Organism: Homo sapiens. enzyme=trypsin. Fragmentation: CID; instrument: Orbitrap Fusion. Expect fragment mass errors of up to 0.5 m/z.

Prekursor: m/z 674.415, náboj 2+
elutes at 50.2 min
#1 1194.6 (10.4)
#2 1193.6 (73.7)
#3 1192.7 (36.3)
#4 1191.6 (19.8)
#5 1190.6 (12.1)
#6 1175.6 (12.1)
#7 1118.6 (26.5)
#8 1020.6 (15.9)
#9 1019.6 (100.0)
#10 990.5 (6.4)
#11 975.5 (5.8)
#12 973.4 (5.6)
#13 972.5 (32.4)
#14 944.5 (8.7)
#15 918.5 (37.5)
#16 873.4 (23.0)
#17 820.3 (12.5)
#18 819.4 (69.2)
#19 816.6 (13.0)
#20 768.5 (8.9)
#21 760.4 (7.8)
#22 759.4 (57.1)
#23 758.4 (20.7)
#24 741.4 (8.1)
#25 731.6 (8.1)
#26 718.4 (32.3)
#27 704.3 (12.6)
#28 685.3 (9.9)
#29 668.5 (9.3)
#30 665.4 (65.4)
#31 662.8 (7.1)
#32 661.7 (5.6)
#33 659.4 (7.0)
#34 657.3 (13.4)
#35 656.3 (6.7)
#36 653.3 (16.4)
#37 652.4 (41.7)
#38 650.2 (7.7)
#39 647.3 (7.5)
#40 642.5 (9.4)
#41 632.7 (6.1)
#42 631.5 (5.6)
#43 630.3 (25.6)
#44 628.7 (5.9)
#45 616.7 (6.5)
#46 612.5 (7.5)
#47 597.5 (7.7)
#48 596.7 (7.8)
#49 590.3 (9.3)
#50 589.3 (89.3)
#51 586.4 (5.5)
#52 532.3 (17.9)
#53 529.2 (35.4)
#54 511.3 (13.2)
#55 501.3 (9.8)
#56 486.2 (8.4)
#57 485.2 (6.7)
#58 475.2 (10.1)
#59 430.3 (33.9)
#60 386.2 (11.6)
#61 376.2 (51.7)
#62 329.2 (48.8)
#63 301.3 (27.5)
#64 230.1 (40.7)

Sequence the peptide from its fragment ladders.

Precursor (2+) at m/z 674.415: neutral mass 1346.815 Da.

y series from the C-terminal end, starting value H2O + H+ (19.018):
y1 376.2: +357.2 = K(+229.16)
y2 475.2: +99.0 = V
y3 532.3: +57.1 = G
y4 589.3: +57.0 = G
y5 718.4: +129.1 = E
y6 819.4: +101.0 = T
y7 918.5: +99.1 = V
y8 1019.6: +101.1 = T
What remains between the final y ion and the whole peptide (MH+)? 328.2 = V with the terminal +229.16

b ladder (N-terminus first), start = proton (1.007):
b1 329.2: +328.2 = V with the terminal +229.16
b2 430.3: +101.1 = T
b3 529.2: +98.9 = V
b4 630.3: +101.1 = T
b5 759.4: +129.1 = E
b(n) 873.4: +114.0 = tentatively N, or G + G
b(n) 972.5: +99.1 = V
Last b -> MH+ - H2O (whole peptide): 357.3 = K(+229.16)

The peptide that matches is (+229.16)-VTVTEGGVK(+229.16), with a calculated mass of 1346.818 Da.

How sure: secure, 99%
Peak labels: 1019.6 = y8, 589.3 = y4, 819.4 = y6, 665.4 = precursor-H2O++, 759.4 = b5, 376.2 = y1, 329.2 = b1, 918.5 = y7, 529.2 = b3, 430.3 = b2, 972.5 = b8, 718.4 = y5, 301.3 = a1, 630.3 = b4, 873.4 = b7, 532.3 = y3, 1020.6 = y8 isotope, 511.3 = b3-H2O, 820.3 = y6 isotope, 475.2 = y2, 501.3 = a3, 590.3 = y4 isotope, 944.5 = a8, 741.4 = b5-H2O, 760.4 = b5 isotope, 612.5 = b4-H2O, 631.5 = b4 isotope, 973.4 = b8 isotope